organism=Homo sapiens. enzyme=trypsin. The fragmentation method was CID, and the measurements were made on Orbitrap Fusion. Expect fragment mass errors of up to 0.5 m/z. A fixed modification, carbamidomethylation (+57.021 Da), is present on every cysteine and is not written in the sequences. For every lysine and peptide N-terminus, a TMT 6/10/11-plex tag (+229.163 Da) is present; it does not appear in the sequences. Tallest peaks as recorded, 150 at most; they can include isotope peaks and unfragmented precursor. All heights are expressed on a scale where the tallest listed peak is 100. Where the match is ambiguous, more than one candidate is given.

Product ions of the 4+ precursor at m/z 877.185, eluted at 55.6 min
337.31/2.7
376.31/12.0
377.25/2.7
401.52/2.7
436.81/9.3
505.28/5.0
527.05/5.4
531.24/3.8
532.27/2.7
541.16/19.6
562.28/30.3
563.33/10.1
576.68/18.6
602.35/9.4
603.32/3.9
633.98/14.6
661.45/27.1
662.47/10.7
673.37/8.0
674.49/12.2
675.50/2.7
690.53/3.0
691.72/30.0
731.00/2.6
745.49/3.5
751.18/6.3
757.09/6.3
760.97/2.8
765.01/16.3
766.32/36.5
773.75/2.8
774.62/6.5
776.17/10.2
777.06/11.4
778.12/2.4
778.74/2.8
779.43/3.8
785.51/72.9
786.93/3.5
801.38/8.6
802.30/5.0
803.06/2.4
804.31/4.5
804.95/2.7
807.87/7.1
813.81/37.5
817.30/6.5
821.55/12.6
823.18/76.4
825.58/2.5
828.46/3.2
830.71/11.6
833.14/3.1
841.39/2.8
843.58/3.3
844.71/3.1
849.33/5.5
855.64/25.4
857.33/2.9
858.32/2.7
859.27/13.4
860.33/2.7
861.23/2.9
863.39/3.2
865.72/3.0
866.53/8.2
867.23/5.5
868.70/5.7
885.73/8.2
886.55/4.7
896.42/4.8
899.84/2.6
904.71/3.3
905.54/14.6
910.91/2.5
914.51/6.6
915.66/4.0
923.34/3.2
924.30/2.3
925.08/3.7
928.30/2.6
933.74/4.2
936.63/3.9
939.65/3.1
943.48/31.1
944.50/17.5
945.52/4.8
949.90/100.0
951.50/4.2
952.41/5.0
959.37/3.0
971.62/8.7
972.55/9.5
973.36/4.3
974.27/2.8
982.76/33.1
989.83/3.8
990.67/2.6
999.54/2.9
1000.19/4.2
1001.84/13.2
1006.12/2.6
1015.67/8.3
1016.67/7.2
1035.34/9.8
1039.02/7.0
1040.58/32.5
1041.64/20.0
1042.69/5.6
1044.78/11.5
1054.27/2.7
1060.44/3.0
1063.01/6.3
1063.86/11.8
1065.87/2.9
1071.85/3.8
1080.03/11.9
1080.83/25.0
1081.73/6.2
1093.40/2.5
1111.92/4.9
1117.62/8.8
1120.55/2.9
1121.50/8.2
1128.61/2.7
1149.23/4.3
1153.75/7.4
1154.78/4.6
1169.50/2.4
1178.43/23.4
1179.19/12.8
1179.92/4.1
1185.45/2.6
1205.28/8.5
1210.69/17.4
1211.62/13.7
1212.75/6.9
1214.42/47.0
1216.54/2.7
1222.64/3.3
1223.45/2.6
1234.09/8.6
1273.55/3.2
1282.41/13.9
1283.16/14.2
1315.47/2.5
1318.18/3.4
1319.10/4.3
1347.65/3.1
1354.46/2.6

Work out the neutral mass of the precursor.
In daltons, 3504.711, from (m/z − 1.00728) × 4.

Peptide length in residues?
28 residues long.

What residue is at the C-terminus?
K, that is, lysine.

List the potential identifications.
VMAAAQAAHADDFIQEMEHGIYTDVGEK
Assignment confidence: very strong, 99%
Competing matches: nothing close

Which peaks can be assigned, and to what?
376.31 = y1 | 377.25 = y1 isotope | 505.28 = y2 | 562.28 = y3 | 563.33 = y3 isotope | 602.35 = b4 | 603.32 = b4 isotope | 633.98 = b11^2+ | 661.45 = y4 | 662.47 = y4 isotope | 673.37 = b5 | 674.49 = y10^2+ | 691.72 = b12^2+ | 765.01 = b13^2+ | 766.32 = b19^3+ | 801.38 = b6 | 802.30 = b6 isotope | 821.55 = b14^2+ | 823.18 = b21^3+ | 885.73 = b15^2+ | 943.48 = b8 | 944.50 = b8 isotope | 949.90 = b16^2+ | 1015.67 = b17^2+ | 1040.58 = y7 | 1041.64 = y7 isotope | 1080.03 = b18^2+ | 1153.75 = y8 | 1154.78 = y8 isotope | 1178.43 = y18^2+ | 1210.69 = y9 | 1211.62 = y9 isotope | 1234.09 = b21^2+ | 1282.41 = y20^2+ | 1347.65 = y10

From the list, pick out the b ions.
b4, b5, b6, b8, b11, b12, b13, b14, b15, b16, b17, b18, b19 and b21.

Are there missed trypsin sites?
No site was missed.

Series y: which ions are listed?
y1, y2, y3, y4, y7, y8, y9, y10, y18 and y20.

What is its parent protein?
Antigen peptide transporter 2 (TAP2, Q03519), residues 576 to 603.